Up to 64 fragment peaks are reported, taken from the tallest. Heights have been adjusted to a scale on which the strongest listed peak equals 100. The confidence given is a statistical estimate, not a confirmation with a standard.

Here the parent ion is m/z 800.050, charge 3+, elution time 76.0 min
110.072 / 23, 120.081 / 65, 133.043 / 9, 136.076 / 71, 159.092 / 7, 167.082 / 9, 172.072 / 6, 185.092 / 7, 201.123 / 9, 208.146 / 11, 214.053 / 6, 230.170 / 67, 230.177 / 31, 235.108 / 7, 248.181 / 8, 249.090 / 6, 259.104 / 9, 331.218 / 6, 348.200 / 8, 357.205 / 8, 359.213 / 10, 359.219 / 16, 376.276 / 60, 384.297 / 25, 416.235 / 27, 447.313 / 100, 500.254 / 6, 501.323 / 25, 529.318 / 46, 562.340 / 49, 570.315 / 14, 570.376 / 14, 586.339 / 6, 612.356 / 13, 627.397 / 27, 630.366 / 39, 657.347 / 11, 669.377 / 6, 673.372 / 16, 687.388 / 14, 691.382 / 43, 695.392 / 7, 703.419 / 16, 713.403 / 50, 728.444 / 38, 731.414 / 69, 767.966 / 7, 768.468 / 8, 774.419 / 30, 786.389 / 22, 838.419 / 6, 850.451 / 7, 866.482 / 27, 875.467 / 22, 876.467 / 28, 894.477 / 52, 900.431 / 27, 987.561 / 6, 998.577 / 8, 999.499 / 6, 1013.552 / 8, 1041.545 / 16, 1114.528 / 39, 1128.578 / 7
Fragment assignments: 376.276 -> y1, 447.313 -> y2, 562.340 -> y3, 691.382 -> y4, 838.419 -> y5, 359.213 -> b1, 416.235 -> b2, 529.318 -> b3, 630.366 -> b4, 731.414 -> b5, 894.477 -> b6, 1041.545 -> b7, 1128.578 -> b8, 673.372 -> y4-H2O, 774.419 -> y5-CH4SO, 875.467 -> y6-CH4SO, 612.356 -> b4-H2O, 713.403 -> b5-H2O, 876.467 -> b6-H2O, 331.218 -> a1, 501.323 -> a3, 703.419 -> a5, 866.482 -> a6, 1013.552 -> a7, 172.072 -> GN internal, 235.108 -> FS internal, 249.090 -> TM(+15.99) internal, 259.104 -> SGN internal, 120.081 -> imm F, 133.043 -> imm C(cam), 136.076 -> imm Y, 230.170 -> cleaved tag
Proposed sequence: (+229.16)-EGITTYFSGNC(+57.02)TM(+15.99)EDAK(+229.16), almost certain
Modifications: a TMT 6/10/11-plex tag on the N-terminus, carbamidomethylation on C11, oxidation on M13 and a TMT 6/10/11-plex tag on K17 | Calculated monoisotopic mass: 2397.1234 Da | Explained intensity: 70% | Bond coverage: 13 of 16 | Protein match: Dipeptidyl peptidase 3 (DPP3, Q9NY33) | Neutral mass: 2397.128 Da

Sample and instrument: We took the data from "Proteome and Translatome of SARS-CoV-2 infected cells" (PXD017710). Organism(s): Homo sapiens. Methanol/chloroform precipitation, urea lysis, LysC/trypsin digestion, C18 SepPak desalting, TMT labelling, pooling, high-pH reversed-phase fractionation (8 fractions); Q Exactive HF. Experimental condition: run type: fraction series; material: cells; fraction: 4. The digestion used trypsin. The peptide ions were fragmented by HCD; the mass spectrometer was Q Exactive HF.